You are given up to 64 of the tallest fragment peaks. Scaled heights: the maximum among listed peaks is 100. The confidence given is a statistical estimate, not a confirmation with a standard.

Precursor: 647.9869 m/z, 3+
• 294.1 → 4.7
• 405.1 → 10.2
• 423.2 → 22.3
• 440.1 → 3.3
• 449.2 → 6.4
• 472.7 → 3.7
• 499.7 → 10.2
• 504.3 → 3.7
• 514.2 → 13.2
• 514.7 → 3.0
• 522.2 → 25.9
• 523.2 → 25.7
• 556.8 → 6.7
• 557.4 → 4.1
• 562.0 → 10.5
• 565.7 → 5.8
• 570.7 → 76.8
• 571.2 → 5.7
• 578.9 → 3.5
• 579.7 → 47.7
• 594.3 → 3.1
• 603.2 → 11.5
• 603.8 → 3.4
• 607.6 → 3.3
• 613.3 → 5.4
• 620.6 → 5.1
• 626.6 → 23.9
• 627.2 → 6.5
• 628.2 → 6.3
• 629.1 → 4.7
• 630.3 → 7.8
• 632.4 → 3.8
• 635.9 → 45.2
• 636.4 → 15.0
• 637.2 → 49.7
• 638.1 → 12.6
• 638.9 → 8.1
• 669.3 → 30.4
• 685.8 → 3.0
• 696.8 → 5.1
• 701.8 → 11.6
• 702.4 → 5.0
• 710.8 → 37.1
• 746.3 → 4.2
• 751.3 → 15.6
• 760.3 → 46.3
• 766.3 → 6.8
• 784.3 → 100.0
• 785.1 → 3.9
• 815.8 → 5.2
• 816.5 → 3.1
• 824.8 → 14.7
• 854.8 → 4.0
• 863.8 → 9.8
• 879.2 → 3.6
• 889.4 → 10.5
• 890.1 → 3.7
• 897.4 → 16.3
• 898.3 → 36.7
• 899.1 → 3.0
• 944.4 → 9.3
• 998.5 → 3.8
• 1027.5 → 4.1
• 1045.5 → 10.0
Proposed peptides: {"NTFHIPSFTIDFVEM(+15.99)K": "99%"}
Molecular formula: C90H132N20O26S
Precursor mass error: +2.4 ppm
Matched intensity: 62%
Backbone bonds with an ion: 10 of 15
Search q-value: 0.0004
Source protein: Apolipoprotein B-100 (APOB, P04114)
Position in protein: 2654-2669
Species: Homo sapiens
Precursor neutral mass: 1940.939 Da
Stretches of unproven order: N1-T2, F3-I5, P6-F8
Identified fragments:
• 294.1 → 4.7 y2
• 405.1 → 10.2 y3-H2O
• 423.2 → 22.3 y3
• 440.1 → 3.3 ?
• 449.2 → 6.4 y7^2
• 472.7 → 3.7 b8^2
• 499.7 → 10.2 y8^2
• 504.3 → 3.7 y4-H2O
• 514.2 → 13.2 b9-H2O^2
• 514.7 → 3.0 ?
• 522.2 → 25.9 y4
• 523.2 → 25.7 ?
• 556.8 → 6.7 ?
• 557.4 → 4.1 ?
• 562.0 → 10.5 ?
• 565.7 → 5.8 ?
• 570.7 → 76.8 ?
• 571.2 → 5.7 ?
• 578.9 → 3.5 ?
• 579.7 → 47.7 b10^2
• 594.3 → 3.1 ?
• 603.2 → 11.5 ?
• 603.8 → 3.4 ?
• 607.6 → 3.3 ?
• 613.3 → 5.4 b5
• 620.6 → 5.1 ?
• 626.6 → 23.9 ?
• 627.2 → 6.5 ?
• 628.2 → 6.3 ?
• 629.1 → 4.7 ?
• 630.3 → 7.8 ?
• 632.4 → 3.8 ?
• 635.9 → 45.2 ?
• 636.4 → 15.0 ?
• 637.2 → 49.7 b11^2
• 638.1 → 12.6 ?
• 638.9 → 8.1 ?
• 669.3 → 30.4 y5
• 685.8 → 3.0 ?
• 696.8 → 5.1 ?
• 701.8 → 11.6 b12-H2O^2
• 702.4 → 5.0 ?
• 710.8 → 37.1 b12^2
• 746.3 → 4.2 ?
• 751.3 → 15.6 b13-H2O^2
• 760.3 → 46.3 b13^2
• 766.3 → 6.8 y6-H2O
• 784.3 → 100.0 y6
• 785.1 → 3.9 y6 M+1
• 815.8 → 5.2 ?
• 816.5 → 3.1 ?
• 824.8 → 14.7 b14^2
• 854.8 → 4.0 ?
• 863.8 → 9.8 y14^2
• 879.2 → 3.6 ?
• 889.4 → 10.5 b15-H2O^2
• 890.1 → 3.7 ?
• 897.4 → 16.3 y7
• 898.3 → 36.7 b15^2
• 899.1 → 3.0 ?
• 944.4 → 9.3 b8
• 998.5 → 3.8 y8
• 1027.5 → 4.1 b9-H2O
• 1045.5 → 10.0 b9

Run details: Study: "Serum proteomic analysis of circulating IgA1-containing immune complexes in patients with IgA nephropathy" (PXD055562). The sample is from Homo sapiens. The protease here was trypsin. MS instrument: LTQ Orbitrap Velos. Fragment m/z values are accurate only to about 0.5.